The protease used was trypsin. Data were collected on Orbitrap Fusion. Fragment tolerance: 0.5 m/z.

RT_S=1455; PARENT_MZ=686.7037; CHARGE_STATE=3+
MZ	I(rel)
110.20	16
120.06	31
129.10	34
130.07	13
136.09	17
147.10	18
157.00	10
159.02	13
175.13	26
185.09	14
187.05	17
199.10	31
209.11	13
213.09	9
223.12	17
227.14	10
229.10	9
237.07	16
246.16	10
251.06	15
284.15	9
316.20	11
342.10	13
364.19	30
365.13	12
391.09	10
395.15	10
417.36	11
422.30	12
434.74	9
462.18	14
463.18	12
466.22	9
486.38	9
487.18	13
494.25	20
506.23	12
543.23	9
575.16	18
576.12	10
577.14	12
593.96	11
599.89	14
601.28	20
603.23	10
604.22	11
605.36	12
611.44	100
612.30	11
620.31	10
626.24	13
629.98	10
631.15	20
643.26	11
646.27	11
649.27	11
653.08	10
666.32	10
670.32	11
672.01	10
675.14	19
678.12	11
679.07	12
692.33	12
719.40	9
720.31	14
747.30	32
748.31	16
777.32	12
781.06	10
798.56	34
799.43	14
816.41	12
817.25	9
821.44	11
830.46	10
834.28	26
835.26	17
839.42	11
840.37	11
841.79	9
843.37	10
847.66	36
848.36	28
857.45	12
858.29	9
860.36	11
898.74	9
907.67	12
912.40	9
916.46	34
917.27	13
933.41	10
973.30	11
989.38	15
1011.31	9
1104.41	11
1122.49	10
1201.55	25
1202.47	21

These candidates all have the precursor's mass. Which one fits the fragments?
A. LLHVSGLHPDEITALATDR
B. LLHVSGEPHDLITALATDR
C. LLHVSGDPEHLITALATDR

LLHVSGLHPDEITALATDR, choice A.

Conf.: high, 99%
Peak labels:
175.13: y(1) +R
391.09: y(3) +TD
462.18: y(4) +A
575.16: y(5) +L
646.27: y(6) +A
747.30: y(7) +T
860.36: y(8) +I
989.38: y(9) +E
1104.41: y(10) +D
1201.55: y(11) +P
601.28: y(11)++
798.56: y(15)++
847.66: y(16)++ +V
916.46: y(17)++ +H
611.44: y(17)+++
973.30: y(18)++ +L
227.14: b(2) +LL
364.19: b(3) +H
720.31: b(7)
857.45: b(8) +H
599.89: b(11)++ +PDE
209.11: b(2)-H2O
199.10: a(2)
110.20: imm H
748.31: y(7) isotope
1202.47: y(11) isotope